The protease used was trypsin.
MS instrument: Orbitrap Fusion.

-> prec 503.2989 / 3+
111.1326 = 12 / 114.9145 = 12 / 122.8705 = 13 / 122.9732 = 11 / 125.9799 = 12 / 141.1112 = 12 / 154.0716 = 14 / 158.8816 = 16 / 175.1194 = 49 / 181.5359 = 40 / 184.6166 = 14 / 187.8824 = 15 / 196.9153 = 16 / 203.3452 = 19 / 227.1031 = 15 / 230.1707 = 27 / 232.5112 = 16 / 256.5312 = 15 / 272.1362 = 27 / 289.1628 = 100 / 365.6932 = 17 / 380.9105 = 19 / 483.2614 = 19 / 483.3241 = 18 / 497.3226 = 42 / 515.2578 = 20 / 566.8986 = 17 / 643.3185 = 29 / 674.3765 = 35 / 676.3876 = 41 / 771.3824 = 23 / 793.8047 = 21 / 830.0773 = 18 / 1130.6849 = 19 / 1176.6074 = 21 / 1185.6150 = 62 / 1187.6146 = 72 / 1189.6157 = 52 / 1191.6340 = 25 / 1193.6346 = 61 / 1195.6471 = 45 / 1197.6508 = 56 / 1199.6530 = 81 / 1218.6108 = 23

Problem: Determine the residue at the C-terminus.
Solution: Arginine, written R.

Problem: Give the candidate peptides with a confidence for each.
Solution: [TMTpro]-K[TMTpro]QGAPENR
Match probability: 99%

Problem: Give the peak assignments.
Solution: 175.1194 y1 | 272.1362 y2-NH3 | 289.1628 y2 | 497.3226 b4^2+ | 515.2578 y4 | 643.3185 y6 | 771.3824 y7

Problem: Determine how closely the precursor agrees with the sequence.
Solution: Compared with the calculated m/z (503.2994), the error amounts to -1.0 ppm.

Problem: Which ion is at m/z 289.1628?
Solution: That's y2 at m/z 289.1628, in other words the last 2 residues (NR), charge 1+.

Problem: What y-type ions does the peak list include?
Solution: y1, y2, y4, y6 and y7.

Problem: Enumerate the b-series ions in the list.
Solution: b4.